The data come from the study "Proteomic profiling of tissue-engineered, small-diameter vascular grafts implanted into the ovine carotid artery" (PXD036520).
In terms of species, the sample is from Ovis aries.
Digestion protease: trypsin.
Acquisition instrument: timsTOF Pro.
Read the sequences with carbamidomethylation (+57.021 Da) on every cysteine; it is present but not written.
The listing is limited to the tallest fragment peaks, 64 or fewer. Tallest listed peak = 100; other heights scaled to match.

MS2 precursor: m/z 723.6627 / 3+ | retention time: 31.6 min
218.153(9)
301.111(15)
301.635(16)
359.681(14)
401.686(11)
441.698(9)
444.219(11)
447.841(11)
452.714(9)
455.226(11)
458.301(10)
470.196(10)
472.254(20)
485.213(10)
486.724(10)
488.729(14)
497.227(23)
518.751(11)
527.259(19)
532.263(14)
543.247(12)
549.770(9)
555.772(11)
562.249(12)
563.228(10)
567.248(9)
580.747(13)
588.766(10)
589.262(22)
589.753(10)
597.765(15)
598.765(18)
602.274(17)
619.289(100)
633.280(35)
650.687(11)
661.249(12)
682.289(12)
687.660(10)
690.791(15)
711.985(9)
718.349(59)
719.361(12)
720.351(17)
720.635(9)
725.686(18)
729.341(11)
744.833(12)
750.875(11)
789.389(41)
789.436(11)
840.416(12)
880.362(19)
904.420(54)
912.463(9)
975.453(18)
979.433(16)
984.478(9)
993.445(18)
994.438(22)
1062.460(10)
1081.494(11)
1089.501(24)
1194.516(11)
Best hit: FFEHFGDLSNADAVM(ox)NNPK
Posterior probability: 0.99
Other possibilities: -
PTMs: oxidation on M15 | Molecular formula: C96H137N25O31S | Theoretical neutral mass: 2167.9633 Da | Precursor mass error: +1.4 ppm | Neutral mass: 2167.966 Da
Explained peaks:
619.289,y5
718.349,y6
904.420,y8
789.389,y7
633.280,b11(2+)
1089.501,y10
497.227,b8(2+)
589.262,b10-NH3(2+)
472.254,y4
880.362,b7
975.453,y9
993.445,b8
301.635,y5-NH3(2+)
597.765,b10(2+)
690.791,b12(2+)
359.681,y6(2+)
840.416,y8-CH4SO
682.289,b12-NH3(2+)
455.226,y4-NH3
1194.516,b10
1062.460,b9-H2O
588.766,y11(2+)
452.714,y8(2+)